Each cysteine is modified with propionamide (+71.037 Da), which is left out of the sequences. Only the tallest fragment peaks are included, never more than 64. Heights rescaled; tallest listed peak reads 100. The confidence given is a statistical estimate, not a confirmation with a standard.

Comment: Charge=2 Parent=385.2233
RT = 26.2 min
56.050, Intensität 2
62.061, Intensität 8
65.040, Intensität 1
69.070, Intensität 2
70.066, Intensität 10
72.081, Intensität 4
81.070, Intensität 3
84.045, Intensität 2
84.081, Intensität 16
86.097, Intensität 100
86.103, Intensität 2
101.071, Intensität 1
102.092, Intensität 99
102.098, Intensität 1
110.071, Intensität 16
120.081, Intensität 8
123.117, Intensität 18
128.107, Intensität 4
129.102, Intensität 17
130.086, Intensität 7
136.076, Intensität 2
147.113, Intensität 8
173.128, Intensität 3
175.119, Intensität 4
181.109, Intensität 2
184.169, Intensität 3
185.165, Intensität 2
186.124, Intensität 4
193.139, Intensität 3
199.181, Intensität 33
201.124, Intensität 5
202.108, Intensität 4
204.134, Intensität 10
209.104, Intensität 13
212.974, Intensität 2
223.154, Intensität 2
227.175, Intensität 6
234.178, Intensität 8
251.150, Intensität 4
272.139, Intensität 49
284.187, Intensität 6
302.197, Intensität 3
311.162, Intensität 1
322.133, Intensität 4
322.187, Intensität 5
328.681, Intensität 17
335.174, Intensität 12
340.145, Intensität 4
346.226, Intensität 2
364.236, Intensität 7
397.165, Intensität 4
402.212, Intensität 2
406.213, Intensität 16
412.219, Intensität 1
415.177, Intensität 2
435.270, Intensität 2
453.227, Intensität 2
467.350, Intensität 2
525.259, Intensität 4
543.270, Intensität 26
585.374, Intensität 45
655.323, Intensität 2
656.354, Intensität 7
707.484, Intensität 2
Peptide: ILHAMGK (prob. 0.99)
Elemental formula: C34H60N10O8S | Theoretical neutral mass: 768.4316 Da | Share of listed intensity explained: 59% | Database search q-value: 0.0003 | Protein: Amine oxidase [flavin-containing] B (MAOB, P56560) | Protein's organism: Bos taurus | Precursor neutral mass: 768.432 Da | Termini: one end was not made by the enzyme | Order taken from the database: none
Explained peaks:
84.081,imm K-NH3
86.097,imm L/I
110.071,imm H
129.102,y1-H2O
130.086,y1-NH3
147.113,y1
181.109,int(HA-CO)
186.124,y2-H2O
199.181,a2
204.134,y2
209.104,int(HA)
223.154,int(LH-CO)
227.175,b2
251.150,int(LH)
272.139,y5²⁺
322.187,int(LHA)
328.681,y6²⁺
335.174,y3
340.145,int(HAM)
346.226,b3-H2O
364.236,b3
397.165,int(HAMG)
406.213,y4
435.270,b4
453.227,int(LHAM)
543.270,y5
656.354,y6

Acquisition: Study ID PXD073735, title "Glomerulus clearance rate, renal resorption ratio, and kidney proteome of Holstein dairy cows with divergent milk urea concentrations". Source species: Bos taurus. The sample: strain: German Holstein; material: kidney cortex and medulla; medium: total mixed ration, 15% crude protein. Digestion protease: trypsin. Spectra from Q Exactive HF.